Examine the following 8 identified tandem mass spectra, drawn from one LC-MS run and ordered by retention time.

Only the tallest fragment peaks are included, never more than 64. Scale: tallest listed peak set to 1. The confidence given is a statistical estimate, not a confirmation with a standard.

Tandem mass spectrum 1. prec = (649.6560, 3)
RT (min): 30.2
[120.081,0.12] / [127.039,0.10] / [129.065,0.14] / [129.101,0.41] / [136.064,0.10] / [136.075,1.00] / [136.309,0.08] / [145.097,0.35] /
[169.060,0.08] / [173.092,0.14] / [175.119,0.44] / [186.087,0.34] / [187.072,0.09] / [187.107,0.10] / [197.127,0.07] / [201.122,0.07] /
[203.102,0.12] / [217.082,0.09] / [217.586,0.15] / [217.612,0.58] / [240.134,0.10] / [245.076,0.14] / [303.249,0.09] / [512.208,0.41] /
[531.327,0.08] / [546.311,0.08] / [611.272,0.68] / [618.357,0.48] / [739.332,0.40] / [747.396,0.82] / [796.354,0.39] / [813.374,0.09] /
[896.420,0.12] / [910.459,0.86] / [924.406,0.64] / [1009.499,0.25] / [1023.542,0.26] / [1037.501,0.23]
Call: [Gln->pyro-Glu]-QRDEVQGQLYESVEKR
Confidence in the match: confident, 99%
Precursor error: -1.6 ppm
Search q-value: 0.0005
Precursor neutral mass: 1945.946 Da
Peak identities: 136.08 = Y immonium | 175.12 = y1 | 186.09 = internal QG | 187.11 = internal SV | 217.08 = internal ES | 245.08 = internal DE | 512.21 = b4 | 531.33 = y4 | 611.27 = b5 | 618.36 = y5 | 739.33 = b6 | 747.40 = y6 | 796.35 = b7 | 896.42 = a8 | 910.46 = y7 | 924.41 = b8 | 1009.50 = a9 | 1023.54 = y8 | 1037.50 = b9

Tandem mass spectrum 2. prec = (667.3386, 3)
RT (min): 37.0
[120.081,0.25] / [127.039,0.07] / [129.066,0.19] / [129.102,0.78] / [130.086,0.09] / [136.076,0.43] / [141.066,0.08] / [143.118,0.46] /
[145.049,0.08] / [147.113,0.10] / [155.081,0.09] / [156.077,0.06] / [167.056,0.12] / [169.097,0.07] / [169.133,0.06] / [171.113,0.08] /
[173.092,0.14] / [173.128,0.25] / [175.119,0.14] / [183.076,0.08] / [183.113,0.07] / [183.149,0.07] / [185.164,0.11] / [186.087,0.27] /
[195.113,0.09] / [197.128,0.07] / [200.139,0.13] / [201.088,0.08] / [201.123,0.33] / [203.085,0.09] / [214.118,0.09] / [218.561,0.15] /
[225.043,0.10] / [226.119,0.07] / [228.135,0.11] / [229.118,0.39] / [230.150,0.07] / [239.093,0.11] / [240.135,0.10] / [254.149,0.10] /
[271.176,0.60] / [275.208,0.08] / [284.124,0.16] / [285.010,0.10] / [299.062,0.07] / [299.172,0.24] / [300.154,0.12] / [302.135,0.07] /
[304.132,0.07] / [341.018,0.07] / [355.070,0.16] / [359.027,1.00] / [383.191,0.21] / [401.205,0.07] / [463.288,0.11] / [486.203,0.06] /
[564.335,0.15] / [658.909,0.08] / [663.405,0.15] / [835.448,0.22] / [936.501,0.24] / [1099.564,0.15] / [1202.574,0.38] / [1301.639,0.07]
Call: AGGIVEATVCYTGDVTSTKK
Confidence in the match: fairly confident, 90%
Precursor neutral mass: 1998.994 Da
Peak identities: 129.07 = b2 | 129.10 = y1-H2O | 130.09 = y1-NH3 | 136.08 = Y immonium | 147.11 = y1 | 186.09 = b3 | 228.14 = internal GGI | 271.18 = a4 | 275.21 = y2 | 284.12 = internal EAT-H2O | 299.17 = b4 | 300.15 = internal VEA | 302.14 = internal EAT | 304.13 = internal TVC | 401.21 = internal VEAT | 463.29 = y4 | 564.34 = y5 | 663.41 = y6 | 835.45 = y8 | 936.50 = y9 | 1099.56 = y10 | 1202.57 = y11 | 1301.64 = y12

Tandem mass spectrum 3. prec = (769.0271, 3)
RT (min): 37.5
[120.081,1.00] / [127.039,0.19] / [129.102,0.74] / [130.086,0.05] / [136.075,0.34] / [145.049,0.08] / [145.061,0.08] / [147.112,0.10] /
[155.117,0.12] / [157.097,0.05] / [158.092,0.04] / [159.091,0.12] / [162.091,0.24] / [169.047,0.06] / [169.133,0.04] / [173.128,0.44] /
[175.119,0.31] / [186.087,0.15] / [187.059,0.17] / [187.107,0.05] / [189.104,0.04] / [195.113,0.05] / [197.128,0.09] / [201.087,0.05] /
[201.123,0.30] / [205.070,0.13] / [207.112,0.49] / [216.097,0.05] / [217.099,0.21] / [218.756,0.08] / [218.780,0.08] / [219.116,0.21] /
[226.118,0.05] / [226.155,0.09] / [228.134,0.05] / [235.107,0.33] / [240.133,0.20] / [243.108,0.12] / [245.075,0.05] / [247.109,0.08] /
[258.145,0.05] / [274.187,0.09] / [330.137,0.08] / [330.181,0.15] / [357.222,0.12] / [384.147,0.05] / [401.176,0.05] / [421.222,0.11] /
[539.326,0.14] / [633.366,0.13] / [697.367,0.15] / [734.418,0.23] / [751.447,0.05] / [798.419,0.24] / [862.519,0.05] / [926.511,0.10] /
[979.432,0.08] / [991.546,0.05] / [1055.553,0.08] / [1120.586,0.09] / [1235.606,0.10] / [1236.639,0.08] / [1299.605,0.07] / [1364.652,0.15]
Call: FSLSGANAEEDEEKTYLM[Oxidation]VR
Confidence in the match: confident, 99%
Precursor error: +0.6 ppm
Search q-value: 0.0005
Precursor neutral mass: 2304.059 Da
Peak identities: 120.08 = F immonium | 136.08 = Y immonium | 158.09 = y1-NH3 | 175.12 = y1 | 207.11 = a2 | 216.10 = internal SGA | 217.10 = b2-H2O | 235.11 = b2 | 240.13 = internal LSG-H2O | 243.11 = internal GAN | 258.15 = internal LSG | 274.19 = y2 | 330.18 = b3-H2O | 357.22 = y3-CH4SO | 421.22 = y3 | 633.37 = y5-CH4SO | 697.37 = y5 | 734.42 = y6-CH4SO | 798.42 = y6 | 926.51 = y7 | 979.43 = y17 2+ | 1055.55 = y8

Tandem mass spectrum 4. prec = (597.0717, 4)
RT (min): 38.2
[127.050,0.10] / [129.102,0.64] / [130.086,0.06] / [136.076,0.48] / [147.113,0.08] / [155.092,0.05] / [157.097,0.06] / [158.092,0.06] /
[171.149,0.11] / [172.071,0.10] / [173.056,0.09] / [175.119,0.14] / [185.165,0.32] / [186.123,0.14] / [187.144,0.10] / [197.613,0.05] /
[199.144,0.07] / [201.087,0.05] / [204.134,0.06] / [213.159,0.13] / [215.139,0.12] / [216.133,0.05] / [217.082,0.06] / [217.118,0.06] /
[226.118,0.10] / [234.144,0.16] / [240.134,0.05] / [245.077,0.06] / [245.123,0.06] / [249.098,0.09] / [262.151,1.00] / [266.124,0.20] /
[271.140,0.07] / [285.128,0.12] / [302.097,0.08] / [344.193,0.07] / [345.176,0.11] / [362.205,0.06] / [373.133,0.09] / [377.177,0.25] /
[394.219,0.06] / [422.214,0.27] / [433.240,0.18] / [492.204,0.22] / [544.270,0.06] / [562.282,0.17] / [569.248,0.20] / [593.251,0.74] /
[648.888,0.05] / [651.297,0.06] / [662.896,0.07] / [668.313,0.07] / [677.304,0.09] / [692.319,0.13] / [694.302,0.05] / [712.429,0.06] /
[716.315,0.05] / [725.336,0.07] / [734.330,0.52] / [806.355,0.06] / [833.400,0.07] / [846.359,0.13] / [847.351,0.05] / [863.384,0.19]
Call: LVKNNQEGKTLVVVGNVTDDSR
Confidence in the match: confident, 99%
Precursor error: -3.5 ppm
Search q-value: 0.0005
Precursor neutral mass: 2384.258 Da
Peak identities: 158.09 = y1-NH3 | 175.12 = y1 | 185.17 = a2 | 213.16 = b2 | 245.12 = y2-NH3 | 262.15 = y2 | 271.14 = internal VGN | 377.18 = y3 | 492.20 = y4 | 593.25 = y5 | 692.32 = y6 | 806.36 = y7 | 846.36 = y8-NH3 | 863.38 = y8

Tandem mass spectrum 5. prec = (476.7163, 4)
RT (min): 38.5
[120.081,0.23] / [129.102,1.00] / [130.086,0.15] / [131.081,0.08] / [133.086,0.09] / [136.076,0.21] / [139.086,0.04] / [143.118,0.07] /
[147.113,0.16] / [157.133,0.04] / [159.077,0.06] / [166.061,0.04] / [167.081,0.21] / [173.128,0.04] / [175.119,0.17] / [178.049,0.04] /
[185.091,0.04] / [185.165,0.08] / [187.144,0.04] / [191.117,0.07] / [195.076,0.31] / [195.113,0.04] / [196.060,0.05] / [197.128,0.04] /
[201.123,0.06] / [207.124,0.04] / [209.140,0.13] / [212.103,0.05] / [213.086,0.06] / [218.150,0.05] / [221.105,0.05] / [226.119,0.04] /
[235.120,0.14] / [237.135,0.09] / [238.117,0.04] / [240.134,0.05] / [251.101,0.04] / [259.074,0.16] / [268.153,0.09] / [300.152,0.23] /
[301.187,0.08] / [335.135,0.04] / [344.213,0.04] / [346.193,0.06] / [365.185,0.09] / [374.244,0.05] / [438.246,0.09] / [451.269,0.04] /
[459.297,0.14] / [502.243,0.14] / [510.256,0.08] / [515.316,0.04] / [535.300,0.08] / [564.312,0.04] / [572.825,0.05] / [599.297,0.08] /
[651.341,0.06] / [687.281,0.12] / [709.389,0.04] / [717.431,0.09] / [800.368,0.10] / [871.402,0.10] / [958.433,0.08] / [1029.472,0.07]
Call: EM[Oxidation]ASAIYRHDDPHM[Oxidation]AK
Confidence in the match: fairly confident, 90%
Precursor error: +0.4 ppm
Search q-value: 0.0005
Precursor neutral mass: 1902.836 Da
Peak identities: 129.10 = y1-H2O | 130.09 = y1-NH3 | 136.08 = Y immonium | 147.11 = y1 | 201.12 = y2-NH3 | 213.09 = b2-CH4SO | 218.15 = y2 | 259.07 = b2-H2O | 268.15 = y5-CH4SO 2+ | 300.15 = y5 2+ | 301.19 = y3-CH4SO | 365.19 = y3 | 438.25 = y4-CH4SO | 502.24 = y4 | 535.30 = y5-CH4SO | 599.30 = y5

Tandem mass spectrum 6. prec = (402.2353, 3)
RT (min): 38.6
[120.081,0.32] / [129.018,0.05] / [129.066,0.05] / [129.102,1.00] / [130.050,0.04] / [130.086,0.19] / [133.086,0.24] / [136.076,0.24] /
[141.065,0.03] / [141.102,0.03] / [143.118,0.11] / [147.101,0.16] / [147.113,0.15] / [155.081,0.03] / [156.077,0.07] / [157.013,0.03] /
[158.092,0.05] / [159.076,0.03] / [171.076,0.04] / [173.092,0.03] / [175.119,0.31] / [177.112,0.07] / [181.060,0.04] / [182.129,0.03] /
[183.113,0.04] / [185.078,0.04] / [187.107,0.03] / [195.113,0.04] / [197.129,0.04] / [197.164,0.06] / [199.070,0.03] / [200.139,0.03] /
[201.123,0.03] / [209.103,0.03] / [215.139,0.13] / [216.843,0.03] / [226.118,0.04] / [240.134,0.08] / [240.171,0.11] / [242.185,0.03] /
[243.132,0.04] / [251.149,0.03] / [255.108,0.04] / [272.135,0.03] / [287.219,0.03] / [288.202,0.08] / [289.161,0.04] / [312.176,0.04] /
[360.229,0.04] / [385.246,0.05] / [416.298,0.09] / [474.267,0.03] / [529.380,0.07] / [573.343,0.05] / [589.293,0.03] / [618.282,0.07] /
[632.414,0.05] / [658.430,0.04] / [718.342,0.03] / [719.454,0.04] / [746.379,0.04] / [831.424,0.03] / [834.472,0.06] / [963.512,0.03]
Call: KQSMAELKLR selected as M+1
Confidence in the match: fairly confident, 90%
Precursor neutral mass: 1203.684 Da (M+1 peak)
Peak identities: 120.08 = b2-H2O 2+ | 158.09 = y1-NH3 | 175.12 = y1 | 200.14 = y3-NH3 2+ | 240.13 = b2-NH3 | 288.20 = y2 | 416.30 = y3 | 474.27 = y8 2+ | 529.38 = y4 | 658.43 = y5

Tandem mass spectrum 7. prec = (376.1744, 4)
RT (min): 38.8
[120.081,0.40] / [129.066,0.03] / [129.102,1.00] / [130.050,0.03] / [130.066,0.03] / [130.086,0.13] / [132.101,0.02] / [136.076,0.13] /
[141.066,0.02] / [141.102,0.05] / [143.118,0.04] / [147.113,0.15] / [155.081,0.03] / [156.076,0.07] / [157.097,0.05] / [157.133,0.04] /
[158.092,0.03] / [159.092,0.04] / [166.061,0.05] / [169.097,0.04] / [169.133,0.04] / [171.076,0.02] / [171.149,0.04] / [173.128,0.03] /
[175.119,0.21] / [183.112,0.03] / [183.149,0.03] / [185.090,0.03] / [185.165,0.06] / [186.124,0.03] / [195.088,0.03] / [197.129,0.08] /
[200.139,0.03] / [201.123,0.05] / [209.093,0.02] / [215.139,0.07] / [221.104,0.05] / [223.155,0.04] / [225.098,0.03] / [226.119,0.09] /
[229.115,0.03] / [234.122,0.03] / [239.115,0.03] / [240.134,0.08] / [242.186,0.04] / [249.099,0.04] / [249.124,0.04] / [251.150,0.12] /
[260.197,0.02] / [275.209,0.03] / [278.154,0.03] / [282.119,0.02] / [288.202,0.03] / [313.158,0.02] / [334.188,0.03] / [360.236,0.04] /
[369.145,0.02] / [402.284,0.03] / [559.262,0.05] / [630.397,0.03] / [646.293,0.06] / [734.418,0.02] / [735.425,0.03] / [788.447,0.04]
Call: IHM[Oxidation]SEELSGSHMK
Confidence in the match: fairly confident, 90%
Precursor error: -1.1 ppm
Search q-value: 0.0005
Precursor neutral mass: 1500.668 Da
Peak identities: 129.10 = y1-H2O | 130.09 = y1-NH3 | 147.11 = y1 | 223.16 = a2 | 251.15 = b2 | 278.15 = y2 | 334.19 = b3-CH4SO | 559.26 = y5 | 646.29 = y6

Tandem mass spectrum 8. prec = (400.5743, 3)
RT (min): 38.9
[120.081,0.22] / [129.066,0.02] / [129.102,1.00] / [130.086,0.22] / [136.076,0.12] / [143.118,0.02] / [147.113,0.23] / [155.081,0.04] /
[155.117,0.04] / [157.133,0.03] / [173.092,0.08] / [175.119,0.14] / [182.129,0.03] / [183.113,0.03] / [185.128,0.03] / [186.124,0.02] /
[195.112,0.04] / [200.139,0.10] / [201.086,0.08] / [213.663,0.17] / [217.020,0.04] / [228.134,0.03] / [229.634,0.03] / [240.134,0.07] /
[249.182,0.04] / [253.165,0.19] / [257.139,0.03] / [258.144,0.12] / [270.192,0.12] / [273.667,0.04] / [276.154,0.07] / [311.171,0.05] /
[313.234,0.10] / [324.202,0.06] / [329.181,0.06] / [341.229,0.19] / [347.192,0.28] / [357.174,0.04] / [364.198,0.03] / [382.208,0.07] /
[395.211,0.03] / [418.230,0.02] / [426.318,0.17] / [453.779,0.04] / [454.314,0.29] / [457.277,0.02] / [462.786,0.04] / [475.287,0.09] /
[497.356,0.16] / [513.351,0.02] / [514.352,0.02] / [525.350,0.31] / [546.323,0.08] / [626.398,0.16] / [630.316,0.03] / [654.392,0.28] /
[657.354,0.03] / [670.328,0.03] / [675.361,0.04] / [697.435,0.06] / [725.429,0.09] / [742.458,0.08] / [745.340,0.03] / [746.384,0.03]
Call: LRALAEAKAEK
Confidence in the match: confident, 99%
Precursor error: -1.9 ppm
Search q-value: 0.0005
Precursor neutral mass: 1198.701 Da
Peak identities: 129.10 = y1-H2O | 130.09 = y1-NH3 | 147.11 = y1 | 157.13 = internal AL-CO | 173.09 = internal AE-CO | 185.13 = internal AL | 200.14 = internal AK | 201.09 = internal AE | 229.63 = y4-NH3 2+ | 253.17 = b2-NH3 | 258.14 = y2-H2O | 270.19 = b2 | 273.67 = y5 2+ | 276.15 = y2 | 313.23 = a3 | 324.20 = b3-NH3 | 329.18 = y3-H2O | 341.23 = b3 | 347.19 = y3 | 426.32 = a4 | 453.78 = b9-H2O 2+ | 454.31 = b4 | 457.28 = y4-H2O | 462.79 = b9 2+ | 475.29 = y4 | 497.36 = a5 | 525.35 = b5 | 546.32 = y5 | 626.40 = a6 | 654.39 = b6 | 657.35 = y6-H2O | 675.36 = y6 | 697.44 = a7 | 725.43 = b7

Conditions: Proteins were subjected to digestion with trypsin. Note that the data were acquired on Q Exactive with HCD fragmentation.